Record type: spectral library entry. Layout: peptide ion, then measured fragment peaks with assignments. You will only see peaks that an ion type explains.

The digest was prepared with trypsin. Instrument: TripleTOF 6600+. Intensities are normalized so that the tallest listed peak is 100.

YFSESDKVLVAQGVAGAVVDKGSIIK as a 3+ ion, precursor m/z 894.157
129.102, 4 (y_1-H2O)
143.119, 2 (int(VA-CO))
147.113, 9 (y_1)
171.114, 4 (int(VA))
199.178, 2 (int(II-CO))
227.175, 2 (int(II))
260.197, 5 (y_2)
283.142, 12 (a_2)
285.158, 4 (int(QGV))
311.143, 10 (b_2)
356.193, 4 (int(VAQG))
398.170, 7 (b_3)
430.263, 2 (y_8++)
517.336, 6 (y_5)
579.346, 4 (y_12++)
579.854, 5 (y_12++ isotope)
645.430, 7 (y_6)
859.525, 19 (y_8)
956.428, 9 (b_8)
958.584, 15 (y_9)
1011.604, 5 (y_10-H2O)
1029.633, 14 (y_10)
1068.615, 5 (y_22-H2O++)
1069.526, 18 (b_9)
1086.654, 49 (y_11)
1157.683, 42 (y_12)
1168.585, 19 (b_10)
1202.147, 5 (b_24-H2O++)
1239.631, 18 (b_11)
1313.784, 13 (y_14)
1367.687, 5 (b_12)
1424.700, 11 (b_13)
1512.877, 10 (y_16)
2370.322, 13 (y_24)
2680.456, 100 (precursor)
Chance of being right: 99%

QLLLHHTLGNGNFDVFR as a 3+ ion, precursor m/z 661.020
110.069, 23 (H immonium)
214.156, 38 (a_2)
242.148, 15 (b_2)
322.186, 15 (y_2)
450.308, 15 (b_4-H2O)
470.272, 23 (b_8-NH3++)
498.789, 23 (b_9-NH3++)
519.264, 45 (y_4-NH3)
536.278, 25 (y_4)
587.374, 23 (b_5-H2O)
641.335, 31 (b_12-NH3++)
655.021, 85 (precursor-H2O+++)
683.342, 61 (y_5)
725.408, 34 (b_6-NH3)
854.407, 38 (y_7)
968.453, 23 (y_8)
996.558, 23 (b_9-NH3)
1025.485, 100 (y_9)
1121.546, 23 (y_10-NH3)
1138.576, 16 (y_10)
1239.605, 54 (y_11)
1281.684, 15 (b_12-NH3)
1376.667, 23 (y_12)
1739.897, 47 (y_15)
Chance of being right: 99%